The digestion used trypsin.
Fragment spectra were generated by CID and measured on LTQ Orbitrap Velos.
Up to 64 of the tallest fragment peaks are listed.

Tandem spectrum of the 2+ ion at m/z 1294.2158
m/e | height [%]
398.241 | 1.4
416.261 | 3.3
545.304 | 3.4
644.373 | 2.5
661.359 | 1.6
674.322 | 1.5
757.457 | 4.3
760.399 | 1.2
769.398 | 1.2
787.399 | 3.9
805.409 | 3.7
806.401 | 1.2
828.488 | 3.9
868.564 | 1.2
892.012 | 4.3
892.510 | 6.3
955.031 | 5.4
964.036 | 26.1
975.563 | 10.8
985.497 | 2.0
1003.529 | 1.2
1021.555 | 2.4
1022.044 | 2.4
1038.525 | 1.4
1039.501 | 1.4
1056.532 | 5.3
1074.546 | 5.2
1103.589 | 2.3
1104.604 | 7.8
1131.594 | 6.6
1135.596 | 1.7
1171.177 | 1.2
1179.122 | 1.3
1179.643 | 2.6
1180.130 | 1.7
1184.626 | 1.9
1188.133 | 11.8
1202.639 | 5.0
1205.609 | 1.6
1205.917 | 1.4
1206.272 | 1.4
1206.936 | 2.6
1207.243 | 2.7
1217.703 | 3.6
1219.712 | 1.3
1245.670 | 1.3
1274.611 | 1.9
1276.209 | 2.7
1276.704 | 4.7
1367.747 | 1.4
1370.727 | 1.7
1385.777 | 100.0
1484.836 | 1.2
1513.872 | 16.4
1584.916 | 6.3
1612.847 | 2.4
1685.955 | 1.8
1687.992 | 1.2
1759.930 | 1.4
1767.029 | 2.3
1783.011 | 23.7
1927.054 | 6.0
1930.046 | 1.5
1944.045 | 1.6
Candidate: VILGYDGSPTAKPALEFALVEAGLR (fairly high, 90%)
Calculated mass: 2586.4057 Da | Error: +4.4 ppm | Intensity explained: 84% | Bonds covered: 17 of 24 | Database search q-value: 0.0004 | Measured neutral mass: 2586.417 Da
What each peak is: int. PTAK 398.241 | y(4)+ 416.261 | y(5)+ 545.304 | y(6)+ 644.373 | b(6)+ 661.359 | y(7)+ 757.457 | b(8)-H2O+ 787.399 | b(8)+ 805.409 | y(8)+ 828.488 | y(17)++ 892.012 | y(17)++ M+1 892.510 | y(19)-H2O++ 955.031 | y(19)++ 964.036 | y(9)+ 975.563 | b(10)-H2O+ 985.497 | y(20)++ 1021.555 | b(11)-H2O+ 1056.532 | b(11)+ 1074.546 | y(10)+ 1104.604 | y(22)++ 1131.594 | y(23)-H2O++ 1179.122 | b(12)-H2O+ 1184.626 | y(23)++ 1188.133 | b(12)+ 1202.639 | b(14)+ 1370.727 | y(13)+ 1385.777 | y(14)+ 1513.872 | y(15)+ 1584.916 | b(16)+ 1612.847 | y(16)+ 1685.955 | b(17)+ 1759.930 | y(17)+ 1783.011 | y(19)+ 1927.054 | b(19)+ 1944.045